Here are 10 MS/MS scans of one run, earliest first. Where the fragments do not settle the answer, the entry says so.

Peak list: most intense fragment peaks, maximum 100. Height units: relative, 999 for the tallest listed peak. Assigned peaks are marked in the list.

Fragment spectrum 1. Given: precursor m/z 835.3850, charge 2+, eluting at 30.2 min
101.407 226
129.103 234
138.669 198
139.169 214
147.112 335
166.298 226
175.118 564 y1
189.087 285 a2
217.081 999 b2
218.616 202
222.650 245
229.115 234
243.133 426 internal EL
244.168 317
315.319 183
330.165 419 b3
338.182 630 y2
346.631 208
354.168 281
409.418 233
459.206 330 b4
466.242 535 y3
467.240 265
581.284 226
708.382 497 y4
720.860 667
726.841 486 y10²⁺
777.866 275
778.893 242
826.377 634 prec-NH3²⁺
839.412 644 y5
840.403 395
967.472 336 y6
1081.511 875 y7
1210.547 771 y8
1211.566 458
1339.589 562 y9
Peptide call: SELEENQMK(+114.04)QYR with an M+1 precursor
Chance of being right: 99%
Modifications: a diglycine remnant of ubiquitin on K9
Chemical formula: C68H109N21O26S
Bond coverage: 10 of 11
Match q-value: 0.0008
Organism: Arabidopsis thaliana

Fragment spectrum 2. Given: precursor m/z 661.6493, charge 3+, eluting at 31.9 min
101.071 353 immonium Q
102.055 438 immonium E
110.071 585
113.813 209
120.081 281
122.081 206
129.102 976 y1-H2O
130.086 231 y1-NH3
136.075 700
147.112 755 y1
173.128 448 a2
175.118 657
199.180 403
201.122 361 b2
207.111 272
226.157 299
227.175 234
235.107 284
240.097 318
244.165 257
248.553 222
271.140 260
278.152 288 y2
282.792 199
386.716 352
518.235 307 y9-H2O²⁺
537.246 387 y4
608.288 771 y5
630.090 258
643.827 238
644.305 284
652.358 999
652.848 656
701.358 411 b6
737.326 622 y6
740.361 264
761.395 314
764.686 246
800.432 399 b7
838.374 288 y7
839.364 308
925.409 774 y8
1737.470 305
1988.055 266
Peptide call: VTK(+114.04)GSNVEQSTEAMQMK with an M+1 precursor
Chance of being right: 99%
Modifications: a diglycine remnant of ubiquitin on K3
Chemical formula: C79H136N24O31S2
Bond coverage: 10 of 16
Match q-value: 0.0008

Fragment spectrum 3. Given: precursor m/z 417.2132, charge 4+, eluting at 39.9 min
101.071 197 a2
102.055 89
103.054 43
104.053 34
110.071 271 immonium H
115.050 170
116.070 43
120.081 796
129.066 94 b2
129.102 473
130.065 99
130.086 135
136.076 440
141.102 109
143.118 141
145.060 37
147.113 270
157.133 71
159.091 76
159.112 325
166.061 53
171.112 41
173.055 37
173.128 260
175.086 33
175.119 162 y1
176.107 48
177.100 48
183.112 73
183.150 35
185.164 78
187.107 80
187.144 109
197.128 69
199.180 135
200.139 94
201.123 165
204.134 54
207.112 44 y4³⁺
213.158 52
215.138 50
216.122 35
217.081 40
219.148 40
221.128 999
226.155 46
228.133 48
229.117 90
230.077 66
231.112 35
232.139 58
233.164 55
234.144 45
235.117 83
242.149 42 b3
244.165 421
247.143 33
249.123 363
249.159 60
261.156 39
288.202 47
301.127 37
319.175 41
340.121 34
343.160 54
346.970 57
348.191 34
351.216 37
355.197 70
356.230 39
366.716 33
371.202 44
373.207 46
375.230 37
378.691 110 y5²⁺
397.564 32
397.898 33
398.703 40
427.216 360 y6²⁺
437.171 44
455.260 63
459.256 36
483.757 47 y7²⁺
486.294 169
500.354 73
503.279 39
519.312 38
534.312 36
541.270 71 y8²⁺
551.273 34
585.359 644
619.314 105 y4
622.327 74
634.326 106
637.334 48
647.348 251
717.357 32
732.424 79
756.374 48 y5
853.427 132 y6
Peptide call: GALDGGLDIPHSDK(+114.04)R with an M+1 precursor
Chance of being right: 85%
Alternatives: other, 15%
Modifications: a diglycine remnant of ubiquitin on K14
Chemical formula: C69H113N23O25
Bond coverage: 8 of 14
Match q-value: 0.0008

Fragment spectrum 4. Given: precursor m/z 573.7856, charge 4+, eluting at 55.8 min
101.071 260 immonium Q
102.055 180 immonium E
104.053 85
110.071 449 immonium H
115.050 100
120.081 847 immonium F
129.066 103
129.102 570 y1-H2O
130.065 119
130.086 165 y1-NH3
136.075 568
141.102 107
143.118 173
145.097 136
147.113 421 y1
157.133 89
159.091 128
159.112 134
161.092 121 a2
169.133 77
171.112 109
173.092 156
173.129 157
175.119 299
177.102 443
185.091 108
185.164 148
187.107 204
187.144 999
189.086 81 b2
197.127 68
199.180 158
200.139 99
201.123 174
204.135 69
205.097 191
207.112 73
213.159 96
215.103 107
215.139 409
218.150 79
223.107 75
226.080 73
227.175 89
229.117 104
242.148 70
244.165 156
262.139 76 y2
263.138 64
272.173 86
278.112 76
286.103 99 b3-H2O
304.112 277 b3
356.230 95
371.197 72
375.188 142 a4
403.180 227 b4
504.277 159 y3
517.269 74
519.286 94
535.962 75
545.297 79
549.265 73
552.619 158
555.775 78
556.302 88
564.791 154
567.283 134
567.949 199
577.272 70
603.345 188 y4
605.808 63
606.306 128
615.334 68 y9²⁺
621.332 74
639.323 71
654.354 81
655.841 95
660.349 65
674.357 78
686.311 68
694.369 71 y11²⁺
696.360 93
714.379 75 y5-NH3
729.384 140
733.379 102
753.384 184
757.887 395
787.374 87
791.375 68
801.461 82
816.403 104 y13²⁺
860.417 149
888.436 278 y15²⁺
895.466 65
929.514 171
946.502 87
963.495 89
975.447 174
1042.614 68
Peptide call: TSDVIGSDEGTHFTLQVK(+114.04)DK with an M+1 precursor
Chance of being right: 99%
Modifications: a diglycine remnant of ubiquitin on K18
Chemical formula: C97H155N27O37
Bond coverage: 11 of 19
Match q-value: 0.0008

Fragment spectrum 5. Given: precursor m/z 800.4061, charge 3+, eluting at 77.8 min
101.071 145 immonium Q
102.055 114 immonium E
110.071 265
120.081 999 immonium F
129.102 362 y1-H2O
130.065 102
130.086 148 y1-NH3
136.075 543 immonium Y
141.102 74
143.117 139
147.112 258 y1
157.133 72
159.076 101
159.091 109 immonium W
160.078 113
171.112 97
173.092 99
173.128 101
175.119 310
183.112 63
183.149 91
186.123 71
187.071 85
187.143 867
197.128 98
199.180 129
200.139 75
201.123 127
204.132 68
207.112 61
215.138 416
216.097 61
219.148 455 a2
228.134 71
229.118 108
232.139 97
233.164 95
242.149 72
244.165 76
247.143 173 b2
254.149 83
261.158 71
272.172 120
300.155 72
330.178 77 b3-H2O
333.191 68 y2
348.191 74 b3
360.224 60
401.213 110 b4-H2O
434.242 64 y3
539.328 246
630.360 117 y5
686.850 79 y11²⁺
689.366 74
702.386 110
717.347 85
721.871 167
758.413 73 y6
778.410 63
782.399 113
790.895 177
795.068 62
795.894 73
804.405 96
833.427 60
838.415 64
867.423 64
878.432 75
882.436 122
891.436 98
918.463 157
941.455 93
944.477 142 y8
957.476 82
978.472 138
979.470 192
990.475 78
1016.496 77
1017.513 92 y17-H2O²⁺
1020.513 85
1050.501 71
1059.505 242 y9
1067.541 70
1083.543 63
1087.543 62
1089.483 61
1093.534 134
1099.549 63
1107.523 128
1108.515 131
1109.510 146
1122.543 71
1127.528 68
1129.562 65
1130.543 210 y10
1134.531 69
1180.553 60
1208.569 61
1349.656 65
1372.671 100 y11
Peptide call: FVTAYGQFLK(+114.04)AN(+0.98)GEQPVTWK
Chance of being right: 90%
Modifications: a diglycine remnant of ubiquitin on K10 and deamidation on N12
Chemical formula: C112H163N27O32
Bond coverage: 11 of 19

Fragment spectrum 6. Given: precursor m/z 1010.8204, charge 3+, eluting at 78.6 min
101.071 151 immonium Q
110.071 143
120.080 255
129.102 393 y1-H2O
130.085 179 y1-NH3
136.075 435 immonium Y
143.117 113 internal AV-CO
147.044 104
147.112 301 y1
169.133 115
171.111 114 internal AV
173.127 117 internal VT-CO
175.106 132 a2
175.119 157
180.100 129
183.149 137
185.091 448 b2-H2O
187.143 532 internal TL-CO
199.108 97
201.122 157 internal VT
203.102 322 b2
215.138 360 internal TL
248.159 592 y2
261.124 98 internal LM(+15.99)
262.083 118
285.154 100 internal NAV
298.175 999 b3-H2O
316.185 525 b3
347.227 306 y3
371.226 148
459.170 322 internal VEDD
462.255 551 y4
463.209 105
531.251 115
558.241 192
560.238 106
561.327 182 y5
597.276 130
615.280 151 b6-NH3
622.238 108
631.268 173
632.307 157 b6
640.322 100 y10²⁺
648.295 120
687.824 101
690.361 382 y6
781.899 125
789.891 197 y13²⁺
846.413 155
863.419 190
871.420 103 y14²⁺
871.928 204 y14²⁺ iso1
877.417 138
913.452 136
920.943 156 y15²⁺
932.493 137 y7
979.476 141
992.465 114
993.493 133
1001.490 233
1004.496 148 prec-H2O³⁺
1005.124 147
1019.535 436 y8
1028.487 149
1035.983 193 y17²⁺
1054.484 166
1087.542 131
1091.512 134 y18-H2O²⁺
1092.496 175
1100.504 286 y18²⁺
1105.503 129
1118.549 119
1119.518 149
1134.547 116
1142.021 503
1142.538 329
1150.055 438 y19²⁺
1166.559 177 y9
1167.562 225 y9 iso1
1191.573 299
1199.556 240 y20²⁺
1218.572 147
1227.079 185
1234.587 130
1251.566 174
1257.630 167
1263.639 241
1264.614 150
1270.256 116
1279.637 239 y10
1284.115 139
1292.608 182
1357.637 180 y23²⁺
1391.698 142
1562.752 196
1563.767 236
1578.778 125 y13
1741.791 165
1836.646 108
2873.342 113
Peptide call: TTLMNAVVEDDVYGNQLM(+15.99)SK(+114.04)EVDVTK with an M+1 precursor
Chance of being right: 99%
Modifications: oxidation on M18 and a diglycine remnant of ubiquitin on K20
Chemical formula: C127H209N33O48S2
Bond coverage: 19 of 25
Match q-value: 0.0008

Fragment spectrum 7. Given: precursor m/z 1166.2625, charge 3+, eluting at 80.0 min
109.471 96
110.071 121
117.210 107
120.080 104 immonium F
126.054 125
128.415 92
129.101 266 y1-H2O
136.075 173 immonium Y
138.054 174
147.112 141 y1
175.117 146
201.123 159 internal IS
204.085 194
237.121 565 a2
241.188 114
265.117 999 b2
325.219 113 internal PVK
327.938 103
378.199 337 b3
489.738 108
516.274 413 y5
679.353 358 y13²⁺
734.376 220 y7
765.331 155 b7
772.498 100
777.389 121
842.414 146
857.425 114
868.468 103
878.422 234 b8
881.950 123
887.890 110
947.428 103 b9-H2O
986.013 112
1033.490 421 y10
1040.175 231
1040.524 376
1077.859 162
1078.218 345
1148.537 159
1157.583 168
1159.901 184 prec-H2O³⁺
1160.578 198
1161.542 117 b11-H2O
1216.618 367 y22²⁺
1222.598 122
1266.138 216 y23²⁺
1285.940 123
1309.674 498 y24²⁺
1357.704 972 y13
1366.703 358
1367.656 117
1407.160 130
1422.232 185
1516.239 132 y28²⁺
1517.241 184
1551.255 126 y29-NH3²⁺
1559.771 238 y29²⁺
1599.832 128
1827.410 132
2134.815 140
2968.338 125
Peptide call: TYISGDQLSVDDVK(+114.04)VYAAVPVKPSDAFPNASK with an M+1 precursor
Chance of being right: 90%
Modifications: a diglycine remnant of ubiquitin on K14
Chemical formula: C156H243N39O52
Bond coverage: 12 of 31
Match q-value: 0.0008

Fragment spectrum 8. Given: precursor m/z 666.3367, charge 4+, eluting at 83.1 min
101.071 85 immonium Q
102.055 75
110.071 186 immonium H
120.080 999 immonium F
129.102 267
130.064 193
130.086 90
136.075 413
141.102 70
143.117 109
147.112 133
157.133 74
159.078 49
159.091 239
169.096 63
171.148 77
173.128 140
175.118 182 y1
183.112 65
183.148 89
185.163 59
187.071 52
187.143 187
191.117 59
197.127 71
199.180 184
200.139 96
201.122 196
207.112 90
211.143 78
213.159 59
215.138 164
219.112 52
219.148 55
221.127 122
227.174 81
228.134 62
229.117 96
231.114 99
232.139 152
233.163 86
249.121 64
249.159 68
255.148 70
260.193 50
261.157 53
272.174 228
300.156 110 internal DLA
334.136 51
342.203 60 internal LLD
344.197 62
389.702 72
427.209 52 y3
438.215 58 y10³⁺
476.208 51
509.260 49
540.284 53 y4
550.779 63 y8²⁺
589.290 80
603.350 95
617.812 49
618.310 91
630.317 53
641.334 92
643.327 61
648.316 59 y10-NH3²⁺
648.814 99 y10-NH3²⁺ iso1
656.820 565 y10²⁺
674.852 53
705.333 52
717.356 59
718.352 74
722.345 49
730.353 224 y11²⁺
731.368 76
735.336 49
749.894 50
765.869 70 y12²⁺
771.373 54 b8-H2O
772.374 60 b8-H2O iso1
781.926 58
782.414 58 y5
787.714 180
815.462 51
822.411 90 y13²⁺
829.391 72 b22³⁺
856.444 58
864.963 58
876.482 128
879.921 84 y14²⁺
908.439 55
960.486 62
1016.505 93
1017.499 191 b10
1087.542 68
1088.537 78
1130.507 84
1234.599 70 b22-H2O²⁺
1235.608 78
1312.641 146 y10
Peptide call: FGGNQTALLDLAFPDNFGK(+114.04)LHDR with an M+2 precursor
Chance of being right: 90%
Modifications: a diglycine remnant of ubiquitin on K19
Chemical formula: C119H178N34O36
Bond coverage: 10 of 22
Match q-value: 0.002

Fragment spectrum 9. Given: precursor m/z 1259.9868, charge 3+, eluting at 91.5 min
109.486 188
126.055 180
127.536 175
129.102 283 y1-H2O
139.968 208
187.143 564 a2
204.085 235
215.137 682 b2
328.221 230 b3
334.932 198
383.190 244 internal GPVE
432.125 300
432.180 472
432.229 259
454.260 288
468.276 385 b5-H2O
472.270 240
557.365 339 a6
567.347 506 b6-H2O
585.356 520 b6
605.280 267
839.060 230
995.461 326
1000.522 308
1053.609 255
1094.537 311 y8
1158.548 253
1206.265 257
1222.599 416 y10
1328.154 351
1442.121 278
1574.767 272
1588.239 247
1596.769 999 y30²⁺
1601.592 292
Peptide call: TILTGVPDNVITTSASEAGPVEGVFVGAVFNK(+114.04)EESK with an M+1 precursor
Chance of being right: 35%
Alternatives: TILTGVPDNVITTSASEAGPVEGVFVGAVFNKEESK(+114.04) with an M+1 precursor, 25%; other, 40%

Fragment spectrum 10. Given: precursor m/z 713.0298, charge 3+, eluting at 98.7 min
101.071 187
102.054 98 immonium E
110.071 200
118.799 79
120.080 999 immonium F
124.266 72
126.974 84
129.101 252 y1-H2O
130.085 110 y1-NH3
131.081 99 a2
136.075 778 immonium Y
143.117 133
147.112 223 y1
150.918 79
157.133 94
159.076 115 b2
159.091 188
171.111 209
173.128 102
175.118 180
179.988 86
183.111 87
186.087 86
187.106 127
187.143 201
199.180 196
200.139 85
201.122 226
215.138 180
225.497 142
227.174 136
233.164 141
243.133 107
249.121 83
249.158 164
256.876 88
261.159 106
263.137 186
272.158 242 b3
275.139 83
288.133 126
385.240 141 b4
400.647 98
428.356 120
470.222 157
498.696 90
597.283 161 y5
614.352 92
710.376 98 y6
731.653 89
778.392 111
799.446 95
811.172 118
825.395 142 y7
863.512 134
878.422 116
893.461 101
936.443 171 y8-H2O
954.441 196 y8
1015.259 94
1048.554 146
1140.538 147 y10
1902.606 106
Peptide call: SALLYLAYTSVEDLSESFK with an M+1 precursor
Chance of being right: 99%
Modifications: none
Chemical formula: C98H150N20O33
Bond coverage: 9 of 18
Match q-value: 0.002

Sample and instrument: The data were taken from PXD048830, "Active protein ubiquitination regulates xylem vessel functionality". Organism of origin: Arabidopsis thaliana. Experimental condition: material: seedling; treatment: dexamethasone (DEX); dose: 10 uM; time: 6 h; medium: Murashige and Skoog medium; extract: ubiquitin remnant (K-ε-GG) peptide immunoprecipitation. Proteins were digested with trypsin. For these measurements the instrument was Q Exactive Plus and fragmentation was done by HCD.